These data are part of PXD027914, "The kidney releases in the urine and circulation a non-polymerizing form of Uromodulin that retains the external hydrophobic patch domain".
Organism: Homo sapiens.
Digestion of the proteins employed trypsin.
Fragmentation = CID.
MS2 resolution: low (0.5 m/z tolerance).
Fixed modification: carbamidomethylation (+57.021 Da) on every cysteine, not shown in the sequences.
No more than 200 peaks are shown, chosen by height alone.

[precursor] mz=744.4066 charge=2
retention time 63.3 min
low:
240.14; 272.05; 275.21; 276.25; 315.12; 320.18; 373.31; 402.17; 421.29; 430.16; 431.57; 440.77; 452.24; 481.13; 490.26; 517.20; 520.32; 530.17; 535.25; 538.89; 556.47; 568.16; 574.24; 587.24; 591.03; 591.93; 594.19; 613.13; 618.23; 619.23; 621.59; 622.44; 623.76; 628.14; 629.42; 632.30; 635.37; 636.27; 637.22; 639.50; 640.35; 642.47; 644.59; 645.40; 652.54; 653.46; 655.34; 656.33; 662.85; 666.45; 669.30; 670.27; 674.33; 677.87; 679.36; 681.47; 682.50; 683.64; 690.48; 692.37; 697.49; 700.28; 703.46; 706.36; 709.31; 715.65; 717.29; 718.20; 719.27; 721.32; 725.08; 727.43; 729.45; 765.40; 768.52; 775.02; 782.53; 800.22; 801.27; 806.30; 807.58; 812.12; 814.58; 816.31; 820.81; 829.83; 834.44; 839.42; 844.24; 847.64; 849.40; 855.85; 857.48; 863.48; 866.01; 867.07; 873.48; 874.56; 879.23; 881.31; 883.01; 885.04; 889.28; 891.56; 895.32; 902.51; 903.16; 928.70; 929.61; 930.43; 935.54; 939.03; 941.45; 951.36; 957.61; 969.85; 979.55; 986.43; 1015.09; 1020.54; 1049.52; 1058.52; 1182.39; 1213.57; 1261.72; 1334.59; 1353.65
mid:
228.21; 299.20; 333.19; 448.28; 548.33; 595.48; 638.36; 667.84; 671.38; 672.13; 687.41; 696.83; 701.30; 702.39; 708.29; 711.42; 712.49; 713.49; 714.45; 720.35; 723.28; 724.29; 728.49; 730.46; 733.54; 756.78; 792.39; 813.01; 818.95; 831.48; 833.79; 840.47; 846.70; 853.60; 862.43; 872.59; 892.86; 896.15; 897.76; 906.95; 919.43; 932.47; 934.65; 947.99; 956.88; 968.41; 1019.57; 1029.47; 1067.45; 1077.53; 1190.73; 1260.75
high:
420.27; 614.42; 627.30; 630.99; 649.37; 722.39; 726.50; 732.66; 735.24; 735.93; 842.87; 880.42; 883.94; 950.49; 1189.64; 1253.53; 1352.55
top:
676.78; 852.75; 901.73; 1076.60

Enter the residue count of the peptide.
13 residues.

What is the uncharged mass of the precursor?
1486.799 Da, which is the difference m/z − 1.00728 multiplied by 2.

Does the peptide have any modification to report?
No, none to report.

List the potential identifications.
1. NLAIGSTCPWLKK (prob. 99%)

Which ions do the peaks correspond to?
y2	275.21
y4	574.24
y5	671.38
y6	831.48
y7	932.47
y8	1019.57
y9	1076.60
y10	1189.64
y10^2	595.48
y11	1260.75
y11^2	630.99
y12^2	687.41
b2	228.21
b3	299.20
b11	1213.57
y9-18	1058.52
b5-17	452.24
prec-18^2	735.24
y8 iso1	1020.54
y9 iso1	1077.53
y10 iso1	1190.73
y11 iso1	1261.72

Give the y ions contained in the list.
y2, y4, y5, y6, y7, y8, y9, y10, y11 and y12.

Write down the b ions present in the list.
b2, b3 and b11.

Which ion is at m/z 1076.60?
That's y9 at m/z 1076.60, in other words the last 9 residues (GSTCPWLKK), charge 1+.

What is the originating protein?
Protein AMBP (AMBP, P02760), residues 46 to 58.